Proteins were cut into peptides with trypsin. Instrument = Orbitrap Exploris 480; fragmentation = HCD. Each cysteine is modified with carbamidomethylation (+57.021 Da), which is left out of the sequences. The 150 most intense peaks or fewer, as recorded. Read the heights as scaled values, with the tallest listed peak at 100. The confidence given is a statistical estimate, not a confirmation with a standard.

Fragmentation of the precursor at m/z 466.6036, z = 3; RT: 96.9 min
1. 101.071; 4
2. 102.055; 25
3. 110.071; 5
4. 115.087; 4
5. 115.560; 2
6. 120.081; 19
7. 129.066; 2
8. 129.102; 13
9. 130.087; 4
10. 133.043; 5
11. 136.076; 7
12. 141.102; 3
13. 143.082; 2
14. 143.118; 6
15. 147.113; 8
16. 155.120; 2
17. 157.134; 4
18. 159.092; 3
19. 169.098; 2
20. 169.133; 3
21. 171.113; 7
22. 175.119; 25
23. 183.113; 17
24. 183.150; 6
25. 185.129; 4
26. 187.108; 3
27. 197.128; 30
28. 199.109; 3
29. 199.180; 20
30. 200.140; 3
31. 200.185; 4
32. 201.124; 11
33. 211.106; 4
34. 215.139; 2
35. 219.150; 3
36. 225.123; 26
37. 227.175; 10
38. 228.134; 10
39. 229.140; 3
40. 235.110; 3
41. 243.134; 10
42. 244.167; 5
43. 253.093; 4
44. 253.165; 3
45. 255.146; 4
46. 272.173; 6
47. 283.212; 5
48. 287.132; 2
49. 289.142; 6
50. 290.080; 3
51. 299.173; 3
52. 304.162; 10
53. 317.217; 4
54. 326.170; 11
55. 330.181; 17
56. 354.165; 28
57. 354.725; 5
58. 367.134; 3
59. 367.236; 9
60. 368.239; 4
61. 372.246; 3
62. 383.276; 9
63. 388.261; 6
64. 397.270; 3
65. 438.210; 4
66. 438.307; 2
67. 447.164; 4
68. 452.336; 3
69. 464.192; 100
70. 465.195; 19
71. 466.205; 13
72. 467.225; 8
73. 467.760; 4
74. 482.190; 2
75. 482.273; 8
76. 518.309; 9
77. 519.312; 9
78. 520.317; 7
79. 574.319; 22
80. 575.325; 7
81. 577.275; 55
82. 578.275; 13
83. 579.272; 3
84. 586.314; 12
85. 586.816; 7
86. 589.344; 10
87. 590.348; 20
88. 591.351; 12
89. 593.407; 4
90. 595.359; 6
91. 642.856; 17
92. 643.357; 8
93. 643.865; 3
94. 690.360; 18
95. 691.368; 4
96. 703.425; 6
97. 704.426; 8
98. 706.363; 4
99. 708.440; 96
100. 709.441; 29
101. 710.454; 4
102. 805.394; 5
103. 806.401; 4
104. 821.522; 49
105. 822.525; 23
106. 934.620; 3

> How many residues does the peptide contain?
A total of 11 residues.

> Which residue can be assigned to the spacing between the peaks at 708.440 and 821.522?
The two peaks differ by 113.082; this matches leucine or isoleucine (L/I), residue mass 113.084.

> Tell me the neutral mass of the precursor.
Taking the proton mass 1.00728 off the m/z and then multiplying by 3 gives 1396.789 Da.

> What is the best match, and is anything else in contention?
LLRPLDLLCER
Conf.: confident
Other possibilities: none found

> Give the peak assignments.
175.12 (y1); 304.16 (y2); 464.19 (y3); 577.28 (y4); 289.14 (y4²⁺); 690.36 (y5); 805.39 (y6); 586.31 (y9²⁺); 642.86 (y10²⁺); 227.18 (b2); 383.28 (b3); 593.41 (b5); 708.44 (b6); 354.73 (b6²⁺); 821.52 (b7); 287.13 (y2-NH3); 447.16 (y3-NH3); 199.18 (a2); 290.08 (int. CE); 326.17 (int. PLD); 482.27 (int. RPLD); 102.06 (imm. E); 133.04 (imm. C(cam)); 200.19 (a2 13C); 465.20 (y3 13C); 578.28 (y4 13C); 586.82 (y9²⁺ 13C); 643.36 (y10²⁺ 13C); 691.37 (y5 13C); 709.44 (b6 13C); 806.40 (y6 13C); 822.53 (b7 13C)